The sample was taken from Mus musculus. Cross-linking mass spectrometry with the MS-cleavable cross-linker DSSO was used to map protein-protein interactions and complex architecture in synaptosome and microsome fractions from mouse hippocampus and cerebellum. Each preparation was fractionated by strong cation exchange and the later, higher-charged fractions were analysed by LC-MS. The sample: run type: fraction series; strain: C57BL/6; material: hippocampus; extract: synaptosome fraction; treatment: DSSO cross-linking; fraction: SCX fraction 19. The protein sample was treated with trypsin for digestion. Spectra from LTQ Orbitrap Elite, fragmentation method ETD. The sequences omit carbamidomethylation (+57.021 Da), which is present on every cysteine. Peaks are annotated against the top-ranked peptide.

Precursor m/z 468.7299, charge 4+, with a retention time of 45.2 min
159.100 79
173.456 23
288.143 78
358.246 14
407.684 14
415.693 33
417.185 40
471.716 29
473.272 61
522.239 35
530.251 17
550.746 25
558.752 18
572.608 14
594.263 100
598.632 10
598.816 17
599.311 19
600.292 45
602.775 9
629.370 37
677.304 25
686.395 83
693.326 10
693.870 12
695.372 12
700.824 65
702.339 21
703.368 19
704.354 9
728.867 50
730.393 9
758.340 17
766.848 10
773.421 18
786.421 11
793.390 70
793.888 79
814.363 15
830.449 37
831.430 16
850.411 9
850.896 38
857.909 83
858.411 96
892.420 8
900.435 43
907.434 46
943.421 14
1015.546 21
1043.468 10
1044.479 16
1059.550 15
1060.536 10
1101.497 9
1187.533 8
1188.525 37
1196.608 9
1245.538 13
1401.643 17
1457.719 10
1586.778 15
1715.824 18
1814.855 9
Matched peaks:
* 159.100 = z1+ +R
* 288.143 = z2+ +E
* 417.185 = z3+ +E
* 677.304 = z5+ +YP
* 814.363 = z6+ +H
* 407.684 = z6++
* 471.716 = z7++ +Q
* 1043.468 = z8+ +T
* 522.239 = z8++
* 550.746 = z9++ +G
* 1187.533 = z10+ +S
* 594.263 = z10++
* 700.824 = z12++ +RG
* 758.340 = z13++ +D
* 850.411 = z15++ +IA
* 600.292 = z16+++ +V
* 358.246 = c4+
* 473.272 = c5+ +D
* 629.370 = c6+ +R
* 686.395 = c7+ +G
* 773.421 = c8+ +S
* 830.449 = c9+ +G
* 1059.550 = c11+ +TQ
* 1196.608 = c12+ +H
* 598.816 = c12++
* 728.867 = c14++ +YP
* 793.390 = c15++ +E
* 857.909 = c16++ +E
* 943.421 = z7+H+
* 1044.479 = z8+H+
* 1101.497 = z9+H+
* 1188.525 = z10+H+
* 1401.643 = z12+H+
* 793.888 = c15++ iso1
* 858.411 = c16++ iso1
Candidates, best first:
1) GVIADRGSGTQHYPEER (prob. 99%)
Modifications: none | Elemental formula: C78H122N26O28 | Error: -0.9 ppm | Bonds covered: 14 of 16 | From protein: SAFB-like transcription modulator (Sltm, Q8CH25) | Residues: 932-948